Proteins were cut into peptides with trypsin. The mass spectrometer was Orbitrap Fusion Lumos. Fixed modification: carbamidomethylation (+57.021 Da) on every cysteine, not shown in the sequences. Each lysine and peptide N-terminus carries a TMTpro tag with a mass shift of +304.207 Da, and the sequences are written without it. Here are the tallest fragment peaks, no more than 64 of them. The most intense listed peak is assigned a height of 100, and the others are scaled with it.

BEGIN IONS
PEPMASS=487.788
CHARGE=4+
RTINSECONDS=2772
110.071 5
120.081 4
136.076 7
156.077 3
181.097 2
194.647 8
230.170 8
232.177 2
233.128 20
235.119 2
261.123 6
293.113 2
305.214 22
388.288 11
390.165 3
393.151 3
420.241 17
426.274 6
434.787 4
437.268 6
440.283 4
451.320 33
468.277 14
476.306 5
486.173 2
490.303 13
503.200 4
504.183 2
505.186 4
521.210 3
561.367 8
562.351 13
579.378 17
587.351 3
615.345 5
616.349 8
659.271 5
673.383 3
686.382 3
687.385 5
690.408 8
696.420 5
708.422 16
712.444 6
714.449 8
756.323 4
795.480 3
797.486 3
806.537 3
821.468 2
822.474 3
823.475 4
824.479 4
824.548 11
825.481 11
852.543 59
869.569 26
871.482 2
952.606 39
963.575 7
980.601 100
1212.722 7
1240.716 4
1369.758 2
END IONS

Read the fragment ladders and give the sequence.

The precursor appears at m/z 487.788 with charge 4+; its neutral mass is 1947.123 Da.

y series, read from the C-terminus, beginning at water plus a proton (19.018):
y1 451.320: +432.302 = K(+304.21)
y2 579.378: +128.058 = Q
y3 708.422: +129.044 = E
y4 871.482: +163.060 = Y
Going from the last y ion to the whole peptide (MH+): 1076.65 = an unresolved gap

b series | from N-terminus | start H+ (1.007):
b1 420.241: +419.234 = D with the terminal +304.21
b2 852.543: +432.302 = K(+304.21)
b3 980.601: +128.058 = Q
b5 1240.716: +260.115 = a gap, perhaps L/I + M(+15.99), or P + Y
b6 1369.758: +129.042 = E
Delta mass, final b ion to full peptide (MH+ minus water): 560.36 = a gap, perhaps K(+304.21) + Q

Across the two ladders, b 980.601 to the complement of y 871.482: 97.05 = P

The peptide DKQPYEQK is the match, with a theoretical mass of 1947.125 Da.

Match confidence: 99%
Peak annotations: 136.076 immonium Y | 233.128 int. PY-CO | 261.123 int. PY | 293.113 int. YE | 305.214 intact tag | 390.165 int. PYE | 420.241 b1 | 451.320 y1 | 561.367 y2-H2O | 562.351 y2-NH3 | 579.378 y2 | 690.408 y3-H2O | 708.422 y3 | 824.548 a2 | 852.543 b2 | 871.482 y4 | 952.606 a3 | 963.575 b3-NH3 | 980.601 b3 | 1212.722 a5 | 1240.716 b5 | 1369.758 b6